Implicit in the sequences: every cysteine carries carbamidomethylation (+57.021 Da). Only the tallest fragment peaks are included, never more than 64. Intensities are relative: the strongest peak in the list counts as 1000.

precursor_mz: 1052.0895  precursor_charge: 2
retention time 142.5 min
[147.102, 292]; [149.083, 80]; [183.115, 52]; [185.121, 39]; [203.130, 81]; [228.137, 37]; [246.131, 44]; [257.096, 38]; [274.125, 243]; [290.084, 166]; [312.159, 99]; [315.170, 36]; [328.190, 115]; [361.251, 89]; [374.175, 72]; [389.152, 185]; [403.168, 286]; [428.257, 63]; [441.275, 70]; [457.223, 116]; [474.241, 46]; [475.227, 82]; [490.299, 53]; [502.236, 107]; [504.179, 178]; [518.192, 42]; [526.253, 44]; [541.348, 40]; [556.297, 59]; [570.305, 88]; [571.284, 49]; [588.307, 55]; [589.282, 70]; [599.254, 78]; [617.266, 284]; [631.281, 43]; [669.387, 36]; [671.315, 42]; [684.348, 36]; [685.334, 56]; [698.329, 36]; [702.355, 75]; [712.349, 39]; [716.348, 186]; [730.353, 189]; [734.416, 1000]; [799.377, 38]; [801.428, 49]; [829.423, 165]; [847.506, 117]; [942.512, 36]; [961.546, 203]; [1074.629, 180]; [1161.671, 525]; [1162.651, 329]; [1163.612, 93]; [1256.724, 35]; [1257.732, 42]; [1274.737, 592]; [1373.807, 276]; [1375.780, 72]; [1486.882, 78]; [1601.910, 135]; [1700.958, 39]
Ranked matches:
- ICEVDLVISLNIPFETLK | confident
Modifications: only the fixed ones
Mass error: +14.8 ppm
Bonds covered: 13 of 17
Source protein: Adenylate kinase 4, mitochondrial (AK4, P27144)
Taxon: Homo sapiens
Residues the ladder does not order: I1-C2, P13-F14, T16-K18
Fragment ions:
[147.102, 292] = unassigned; [149.083, 80] = unassigned; [183.115, 52] = unassigned; [185.121, 39] = unassigned; [203.130, 81] = unassigned; [228.137, 37] = internal LN; [246.131, 44] = a2; [257.096, 38] = unassigned; [274.125, 243] = b2; [290.084, 166] = internal CE; [312.159, 99] = unassigned; [315.170, 36] = internal SLN; [328.190, 115] = internal VDL; [361.251, 89] = y3; [374.175, 72] = internal PFE; [389.152, 185] = internal CEV; [403.168, 286] = b3; [428.257, 63] = internal ISLN; [441.275, 70] = internal DLVI; [457.223, 116] = unassigned; [474.241, 46] = a4; [475.227, 82] = internal PFET; [490.299, 53] = y4; [502.236, 107] = b4; [504.179, 178] = internal CEVD; [518.192, 42] = unassigned; [526.253, 44] = unassigned; [541.348, 40] = unassigned; [556.297, 59] = unassigned; [570.305, 88] = unassigned; [571.284, 49] = unassigned; [588.307, 55] = internal PFETL; [589.282, 70] = unassigned; [599.254, 78] = b5-H2O; [617.266, 284] = b5; [631.281, 43] = unassigned; [669.387, 36] = unassigned; [671.315, 42] = unassigned; [684.348, 36] = unassigned; [685.334, 56] = unassigned; [698.329, 36] = unassigned; [702.355, 75] = a6; [712.349, 39] = b6-H2O; [716.348, 186] = unassigned; [730.353, 189] = b6; [734.416, 1000] = y6; [799.377, 38] = unassigned; [801.428, 49] = a7; [829.423, 165] = b7; [847.506, 117] = y7; [942.512, 36] = b8; [961.546, 203] = y8; [1074.629, 180] = y9; [1161.671, 525] = y10; [1162.651, 329] = unassigned; [1163.612, 93] = unassigned; [1256.724, 35] = y11-H2O; [1257.732, 42] = y11-NH3; [1274.737, 592] = y11; [1373.807, 276] = y12; [1375.780, 72] = unassigned; [1486.882, 78] = y13; [1601.910, 135] = y14; [1700.958, 39] = y15

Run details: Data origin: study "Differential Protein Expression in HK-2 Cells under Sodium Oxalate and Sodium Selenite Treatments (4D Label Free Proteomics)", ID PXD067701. The sample was obtained from Homo sapiens. Sample details: strain: HK-2; material: cells. Cleavage enzyme: trypsin. Measured on Q Exactive (HCD).